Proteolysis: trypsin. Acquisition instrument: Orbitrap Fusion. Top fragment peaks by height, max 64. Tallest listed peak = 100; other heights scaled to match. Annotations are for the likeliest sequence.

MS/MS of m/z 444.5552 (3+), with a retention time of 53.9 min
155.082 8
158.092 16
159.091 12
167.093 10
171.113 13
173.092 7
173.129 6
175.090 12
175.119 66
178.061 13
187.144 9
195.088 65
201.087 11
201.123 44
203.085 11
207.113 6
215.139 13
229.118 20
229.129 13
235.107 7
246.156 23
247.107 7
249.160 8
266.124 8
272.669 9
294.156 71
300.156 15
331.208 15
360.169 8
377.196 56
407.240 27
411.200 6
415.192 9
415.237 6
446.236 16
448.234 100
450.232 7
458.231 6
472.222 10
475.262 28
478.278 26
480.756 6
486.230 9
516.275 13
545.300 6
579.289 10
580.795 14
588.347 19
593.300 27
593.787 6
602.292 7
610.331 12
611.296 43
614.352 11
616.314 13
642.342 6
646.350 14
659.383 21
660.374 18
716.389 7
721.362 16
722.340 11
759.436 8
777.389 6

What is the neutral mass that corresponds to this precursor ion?
Neutral mass = 3 × (m/z − 1.00728) = 1330.644 Da.

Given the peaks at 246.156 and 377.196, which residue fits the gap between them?
Gap of 131.040 observed, consistent with residue mass 131.040 for methionine (M).

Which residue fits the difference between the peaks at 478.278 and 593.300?
The residue matching the gap of 115.022 is aspartate (D), residue mass 115.027.

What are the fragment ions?
y1 +R (175.12) | y2 +A (246.16) | y3 +M (377.20) | y4 +A (448.23) | y5 +Y (611.30) | b2 +GH (195.09) | b3 +V (294.16) | b4 +L (407.24) | b5 +A (478.28) | b6 +D (593.30) | b7 +Q (721.36) | y1-17 (158.09) | y2-17 (229.13) | y3-17 (360.17) | a2 (167.09) | internal-AM-28 (175.09) | internal-AM (203.09) | internal-YA-28 (207.11) | internal-YA (235.11) | internal-LAD (300.16)

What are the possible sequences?
GHVLADQYAMAR [very strong, 99%]

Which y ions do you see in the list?
y1, y2, y3, y4 and y5.

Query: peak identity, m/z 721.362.
For m/z 721.362, the assignment is b7: the first 7 residues (GHVLADQ), charge 1+.